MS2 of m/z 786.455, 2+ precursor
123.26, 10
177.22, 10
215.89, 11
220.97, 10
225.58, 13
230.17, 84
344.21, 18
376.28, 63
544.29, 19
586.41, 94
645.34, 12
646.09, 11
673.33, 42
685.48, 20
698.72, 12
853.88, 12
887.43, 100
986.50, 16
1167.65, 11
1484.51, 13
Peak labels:
* 376.28 = y1 +K[TMT6plex]
* 586.41 = y3 +PI
* 685.48 = y4 +V
* 344.21 = b1 +[TMT6plex]-N
* 544.29 = b3 +AE
* 673.33 = b4 +E
* 887.43 = b6 +VD
* 986.50 = b7 +V
* 645.34 = a4
* 230.17 = intact tag
Top candidate: [TMT6plex]-NAEEVDVPIK[TMT6plex]
Confidence in the match: 99%
Elemental formula: C64[13C]8H120N14[15N]2O22
Theoretical neutral mass: 1570.8972 Da
Explained intensity: 81%
Bonds covered: 6 of 9
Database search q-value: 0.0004

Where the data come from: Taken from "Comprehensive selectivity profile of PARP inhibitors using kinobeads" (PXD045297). Sample organism: Homo sapiens. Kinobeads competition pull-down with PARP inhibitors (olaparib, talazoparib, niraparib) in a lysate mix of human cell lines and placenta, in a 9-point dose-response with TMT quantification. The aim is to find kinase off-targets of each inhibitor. Conditions of this sample: material: lysate mix of HEK293, K-562, HepG2 cells and placenta; method: kinobeads pull-down, TMT labelled. Proteolytic enzyme: trypsin.